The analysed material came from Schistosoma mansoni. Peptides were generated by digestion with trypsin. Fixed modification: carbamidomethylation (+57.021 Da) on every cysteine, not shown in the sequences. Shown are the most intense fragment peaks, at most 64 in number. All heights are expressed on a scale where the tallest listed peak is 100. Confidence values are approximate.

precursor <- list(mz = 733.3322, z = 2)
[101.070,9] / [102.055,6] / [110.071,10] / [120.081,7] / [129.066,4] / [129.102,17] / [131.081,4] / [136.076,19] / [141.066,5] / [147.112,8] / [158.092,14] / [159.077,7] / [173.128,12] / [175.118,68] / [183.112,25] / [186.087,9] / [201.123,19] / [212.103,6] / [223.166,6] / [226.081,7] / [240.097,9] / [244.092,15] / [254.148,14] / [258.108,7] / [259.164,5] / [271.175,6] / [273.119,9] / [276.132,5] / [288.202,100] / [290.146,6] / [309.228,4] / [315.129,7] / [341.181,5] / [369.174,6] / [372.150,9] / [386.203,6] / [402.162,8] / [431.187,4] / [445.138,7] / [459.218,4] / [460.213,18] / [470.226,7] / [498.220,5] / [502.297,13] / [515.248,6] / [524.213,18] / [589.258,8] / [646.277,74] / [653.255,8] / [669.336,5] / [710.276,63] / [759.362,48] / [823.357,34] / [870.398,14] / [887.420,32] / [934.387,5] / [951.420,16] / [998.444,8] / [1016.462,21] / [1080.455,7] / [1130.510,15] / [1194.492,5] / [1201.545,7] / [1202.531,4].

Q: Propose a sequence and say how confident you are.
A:
#1 LSANEQLGESM(+15.99)DR (prob. 99%)

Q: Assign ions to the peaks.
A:
646.277 y6-CH4SO+
175.118 y1+
710.276 y6+
759.362 y7-CH4SO+
823.357 y7+
887.420 y8-CH4SO+
183.112 b2-H2O+
1016.462 y9-CH4SO+
201.123 b2+
524.213 y4+
460.213 y4-CH4SO+
951.420 y8+
1130.510 y10-CH4SO+
254.148 b3-H2O+
158.092 y1-NH3+
173.128 a2+
372.150 int. NEQ
273.119 y2-NH3+
101.070 imm(Q)
653.255 y5+
589.258 y5-CH4SO+
402.162 int. SANE
315.129 int. ANE
1080.455 y9+
1201.545 y11-CH4SO+
290.146 y2+
102.055 imm(E)
515.248 b5+
369.174 b4-NH3+
386.203 b4+
498.220 b5-NH3+
934.387 y8-NH3+

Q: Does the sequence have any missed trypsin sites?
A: Missed sites: 0.

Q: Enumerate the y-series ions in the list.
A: y1, y2, y4, y5, y6, y7, y8 and y9.

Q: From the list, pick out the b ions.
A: b2, b4 and b5.